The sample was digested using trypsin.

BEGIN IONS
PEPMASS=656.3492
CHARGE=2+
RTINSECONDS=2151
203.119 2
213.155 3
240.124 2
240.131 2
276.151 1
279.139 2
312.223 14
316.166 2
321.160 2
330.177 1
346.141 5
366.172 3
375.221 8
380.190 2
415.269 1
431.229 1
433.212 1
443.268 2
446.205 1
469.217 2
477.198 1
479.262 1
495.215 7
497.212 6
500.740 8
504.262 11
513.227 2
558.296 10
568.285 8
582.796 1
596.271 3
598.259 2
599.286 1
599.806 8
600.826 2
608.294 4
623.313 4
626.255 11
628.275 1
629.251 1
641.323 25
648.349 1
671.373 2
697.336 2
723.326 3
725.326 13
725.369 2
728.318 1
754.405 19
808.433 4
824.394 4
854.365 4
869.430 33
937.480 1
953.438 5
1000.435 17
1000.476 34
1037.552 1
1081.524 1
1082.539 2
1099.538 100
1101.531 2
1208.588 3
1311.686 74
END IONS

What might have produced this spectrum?
LVVMDIHEVEK
Assignment confidence: confident

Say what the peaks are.
ion	m/z
b2	213.155
y2	276.151
b3	312.223
y5^2+	321.160
VMD internal	346.141
DIH internal	366.172
y3	375.221
IHE internal	380.190
a4	415.269
b4	443.268
DIHE internal	495.215
MDIH internal	497.212
y8^2+	500.740
y4	504.262
b5	558.296
y10^2+	599.806
y5-18	623.313
y5	641.323
b6	671.373
y6	754.405
b7	808.433
y7	869.430
b8	937.480
y8	1000.476
y9-18	1081.524
y9	1099.538
parent	1311.686

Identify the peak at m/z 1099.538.
The peak at m/z 1099.538 comes from y9, that is, the last 9 residues (VMDIHEVEK), charge 1+.

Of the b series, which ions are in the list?
b2, b3, b4, b5, b6, b7 and b8.

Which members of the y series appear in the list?
y2, y3, y4, y5, y6, y7, y8, y9 and y10.